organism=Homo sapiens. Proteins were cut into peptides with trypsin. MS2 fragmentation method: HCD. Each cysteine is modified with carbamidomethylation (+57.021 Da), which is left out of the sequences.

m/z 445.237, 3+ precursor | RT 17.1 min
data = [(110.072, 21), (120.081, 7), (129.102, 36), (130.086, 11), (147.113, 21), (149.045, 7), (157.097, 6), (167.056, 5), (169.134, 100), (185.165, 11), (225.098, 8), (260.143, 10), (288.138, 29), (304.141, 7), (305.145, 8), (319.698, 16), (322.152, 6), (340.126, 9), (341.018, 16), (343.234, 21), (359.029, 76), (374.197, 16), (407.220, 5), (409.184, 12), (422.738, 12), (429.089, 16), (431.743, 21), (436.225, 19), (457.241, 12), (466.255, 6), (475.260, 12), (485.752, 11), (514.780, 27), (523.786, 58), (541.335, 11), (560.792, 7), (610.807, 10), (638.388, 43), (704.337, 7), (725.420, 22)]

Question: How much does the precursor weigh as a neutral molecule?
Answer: Multiplying (m/z − 1.00728) by 3 gives a neutral mass of 1332.689 Da.

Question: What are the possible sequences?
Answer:
1. (carb)-LMPSHSPPTPVK (prob. 99%)

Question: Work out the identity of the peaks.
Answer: 147.11 (y1); 343.23 (y3); 541.34 (y5); 638.39 (y6); 319.70 (y6^2); 725.42 (y7); 431.74 (y8^2); 475.26 (y9^2); 523.79 (y10^2); 157.10 (b1); 288.14 (b2); 305.15 (b5^2); 130.09 (y1-NH3); 422.74 (y8-H2O^2); 466.26 (y9-H2O^2); 514.78 (y10-H2O^2); 129.10 (a1); 260.14 (a2); 225.10 (int SH); 304.14 (int PSH-H2O); 322.15 (int PSH); 409.18 (int PSHS); 110.07 (immonium H)

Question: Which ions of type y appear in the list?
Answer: y1, y3, y5, y6, y7, y8, y9 and y10.